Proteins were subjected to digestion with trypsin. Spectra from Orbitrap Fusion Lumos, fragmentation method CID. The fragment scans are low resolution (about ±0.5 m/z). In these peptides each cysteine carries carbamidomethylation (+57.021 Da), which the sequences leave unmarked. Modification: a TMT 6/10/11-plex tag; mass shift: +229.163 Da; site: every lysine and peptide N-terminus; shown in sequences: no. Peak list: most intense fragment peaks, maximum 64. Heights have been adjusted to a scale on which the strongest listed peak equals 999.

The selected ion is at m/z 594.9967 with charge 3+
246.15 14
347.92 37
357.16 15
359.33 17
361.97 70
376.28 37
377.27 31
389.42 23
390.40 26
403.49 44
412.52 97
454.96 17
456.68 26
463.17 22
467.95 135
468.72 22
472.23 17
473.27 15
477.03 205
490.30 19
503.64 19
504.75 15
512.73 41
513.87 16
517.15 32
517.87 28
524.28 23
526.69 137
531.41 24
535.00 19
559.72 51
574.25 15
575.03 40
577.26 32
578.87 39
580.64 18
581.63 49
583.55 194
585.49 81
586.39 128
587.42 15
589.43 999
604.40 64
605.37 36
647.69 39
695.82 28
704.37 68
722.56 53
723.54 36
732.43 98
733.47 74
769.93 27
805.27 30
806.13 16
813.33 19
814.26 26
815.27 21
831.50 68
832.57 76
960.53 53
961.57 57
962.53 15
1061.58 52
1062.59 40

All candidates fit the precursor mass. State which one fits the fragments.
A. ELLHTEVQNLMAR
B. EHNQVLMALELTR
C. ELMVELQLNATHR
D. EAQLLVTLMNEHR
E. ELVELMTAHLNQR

A, which is ELLHTEVQNLMAR.

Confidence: firm, 99%
Labelled peaks:
  589.43 precursor-H2O^3
  477.03 b6^2
  526.69 b7^2
  467.95 b6-H2O^2
  586.39 y5-H2O
  732.43 y6
  412.52 b5^2
  585.49 b3
  831.50 y7
  604.40 y5
  722.56 b4
  960.53 y8
  1061.58 y9
  1062.59 y9 isotope
  531.41 y9^2
  587.42 y5-H2O isotope